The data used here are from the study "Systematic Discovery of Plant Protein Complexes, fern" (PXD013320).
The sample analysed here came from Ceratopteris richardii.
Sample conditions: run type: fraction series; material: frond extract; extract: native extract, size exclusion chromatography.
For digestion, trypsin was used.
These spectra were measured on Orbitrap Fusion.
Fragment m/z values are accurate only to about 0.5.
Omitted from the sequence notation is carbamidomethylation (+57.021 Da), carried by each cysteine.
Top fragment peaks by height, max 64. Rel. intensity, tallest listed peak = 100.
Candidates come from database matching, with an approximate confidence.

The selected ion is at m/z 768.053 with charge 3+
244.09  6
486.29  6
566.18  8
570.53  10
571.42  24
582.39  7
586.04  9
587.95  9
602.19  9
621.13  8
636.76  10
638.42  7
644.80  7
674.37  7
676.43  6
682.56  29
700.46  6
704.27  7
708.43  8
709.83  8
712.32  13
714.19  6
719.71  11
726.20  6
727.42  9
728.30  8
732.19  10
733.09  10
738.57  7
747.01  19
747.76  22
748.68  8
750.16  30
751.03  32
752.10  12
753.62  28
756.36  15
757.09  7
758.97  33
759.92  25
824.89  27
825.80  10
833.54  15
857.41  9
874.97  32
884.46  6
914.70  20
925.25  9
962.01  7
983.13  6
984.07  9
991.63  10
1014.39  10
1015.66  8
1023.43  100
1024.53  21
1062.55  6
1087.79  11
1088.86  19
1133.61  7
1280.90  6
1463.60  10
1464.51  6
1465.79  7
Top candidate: KEPTVVGKPSTFM(+15.99)MDYLSQK (fairly confident)
PTMs: oxidation on M13 | Calculated mass: 2301.1385 Da | Explained intensity: 32% | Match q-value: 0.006 | Taxon: Ceratopteris richardii | Precursor neutral mass: 2301.137 Da
Identified fragments:
244.09  6 [none]
486.29  6 [none]
566.18  8 [none]
570.53  10 [none]
571.42  24 [none]
582.39  7 [none]
586.04  9 [none]
587.95  9 [none]
602.19  9 [none]
621.13  8 [none]
636.76  10 [b12++]
638.42  7 [y5]
644.80  7 [none]
674.37  7 [none]
676.43  6 [none]
682.56  29 [y18+++]
700.46  6 [none]
704.27  7 [none]
708.43  8 [none]
709.83  8 [b13++]
712.32  13 [none]
714.19  6 [none]
719.71  11 [none]
726.20  6 [none]
727.42  9 [none]
728.30  8 [none]
732.19  10 [y12++]
733.09  10 [none]
738.57  7 [none]
747.01  19 [none]
747.76  22 [none]
748.68  8 [none]
750.16  30 [none]
751.03  32 [none]
752.10  12 [none]
753.62  28 [y6]
756.36  15 [none]
757.09  7 [none]
758.97  33 [none]
759.92  25 [none]
824.89  27 [y14++]
825.80  10 [none]
833.54  15 [none]
857.41  9 [none]
874.97  32 [none]
884.46  6 [y7]
914.70  20 [b16++]
925.25  9 [none]
962.01  7 [b17-H2O++]
983.13  6 [none]
984.07  9 [none]
991.63  10 [none]
1014.39  10 [none]
1015.66  8 [none]
1023.43  100 [y18++ or b10]
1024.53  21 [none]
1062.55  6 [none]
1087.79  11 [y19++]
1088.86  19 [none]
1133.61  7 [none]
1280.90  6 [none]
1463.60  10 [y12]
1464.51  6 [y12 13C]
1465.79  7 [none]